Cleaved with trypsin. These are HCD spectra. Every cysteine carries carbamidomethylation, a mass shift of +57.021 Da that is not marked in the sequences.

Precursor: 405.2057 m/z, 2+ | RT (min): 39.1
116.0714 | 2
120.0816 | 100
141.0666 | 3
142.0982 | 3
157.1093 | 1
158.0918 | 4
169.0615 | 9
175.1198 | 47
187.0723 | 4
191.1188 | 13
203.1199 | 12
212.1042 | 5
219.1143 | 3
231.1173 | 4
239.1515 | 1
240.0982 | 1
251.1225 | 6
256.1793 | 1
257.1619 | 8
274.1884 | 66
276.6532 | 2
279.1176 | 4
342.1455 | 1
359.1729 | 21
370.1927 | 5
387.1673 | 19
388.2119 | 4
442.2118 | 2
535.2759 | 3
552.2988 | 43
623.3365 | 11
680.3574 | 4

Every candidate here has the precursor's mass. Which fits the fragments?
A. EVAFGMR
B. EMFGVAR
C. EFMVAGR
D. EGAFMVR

Candidate D, EGAFMVR. Match counts for b and y ions: 2 for A, 2 for B, 2 for C and 7 for D.

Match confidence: very high, 99%
Peak identities: 120.0816 is imm. F, 157.1093 is y1-H2O, 158.0918 is y1-NH3, 169.0615 is b2-H2O, 175.1198 is y1, 187.0723 is b2, 191.1188 is int(AF-CO), 219.1143 is int(AF), 231.1173 is int(MV), 240.0982 is b3-H2O, 251.1225 is int(FM-CO), 256.1793 is y2-H2O, 257.1619 is y2-NH3, 274.1884 is y2, 276.6532 is y4++, 279.1176 is int(FM), 387.1673 is b4-H2O, 535.2759 is y4-NH3, 552.2988 is y4, 623.3365 is y5, 680.3574 is y6